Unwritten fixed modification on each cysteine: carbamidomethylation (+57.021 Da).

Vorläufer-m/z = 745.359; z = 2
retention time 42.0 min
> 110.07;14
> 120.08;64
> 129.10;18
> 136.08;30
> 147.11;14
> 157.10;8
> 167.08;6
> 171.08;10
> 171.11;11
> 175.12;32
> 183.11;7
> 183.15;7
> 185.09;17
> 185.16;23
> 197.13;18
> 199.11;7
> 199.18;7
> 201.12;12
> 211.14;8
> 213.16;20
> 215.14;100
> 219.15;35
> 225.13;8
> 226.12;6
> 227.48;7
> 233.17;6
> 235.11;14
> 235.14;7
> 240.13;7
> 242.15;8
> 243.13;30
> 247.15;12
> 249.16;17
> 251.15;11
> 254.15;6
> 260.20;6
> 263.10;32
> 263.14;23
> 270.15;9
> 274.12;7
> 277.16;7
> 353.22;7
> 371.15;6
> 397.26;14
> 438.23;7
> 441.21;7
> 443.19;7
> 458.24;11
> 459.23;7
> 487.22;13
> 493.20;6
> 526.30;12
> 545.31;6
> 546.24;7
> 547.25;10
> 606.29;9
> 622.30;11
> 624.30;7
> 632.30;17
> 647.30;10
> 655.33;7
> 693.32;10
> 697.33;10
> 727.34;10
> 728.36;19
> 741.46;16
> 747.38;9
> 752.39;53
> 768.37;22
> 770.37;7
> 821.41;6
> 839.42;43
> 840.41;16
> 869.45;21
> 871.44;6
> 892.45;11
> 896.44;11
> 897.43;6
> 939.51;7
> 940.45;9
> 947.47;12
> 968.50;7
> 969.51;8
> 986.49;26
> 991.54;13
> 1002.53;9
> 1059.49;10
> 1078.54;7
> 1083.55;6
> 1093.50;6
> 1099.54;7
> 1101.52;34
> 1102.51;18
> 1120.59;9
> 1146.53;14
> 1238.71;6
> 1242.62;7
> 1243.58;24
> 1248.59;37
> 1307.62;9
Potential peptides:
* FVPSYQAVEYMR [almost certain, 99%]
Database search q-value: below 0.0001
Protein match: N(4)-(Beta-N-acetylglucosaminyl)-L-asparaginase (AGA, F1MGY9)
Organism: Bos taurus
Order taken from the database: F1-V2, E9-M11
Ion assignments: 120.08 [F immonium]; 136.08 [Y immonium]; 175.12 [y1]; 219.15 [a2]; 247.15 [b2]; 622.30 [y10^2+]; 697.33 [y5]; 768.37 [y6]; 892.45 [b8]; 896.44 [y7]; 1059.49 [y8]; 1146.53 [y9]; 1243.58 [y10]

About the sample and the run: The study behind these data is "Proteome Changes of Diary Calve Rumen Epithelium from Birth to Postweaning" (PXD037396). The origin of the sample is Bos taurus. Recorded for this sample: strain: Holstein; material: rumen epithelium. The peptides come from proteins digested with trypsin. Instrument used: Q Exactive HF. Fragmentation used: HCD.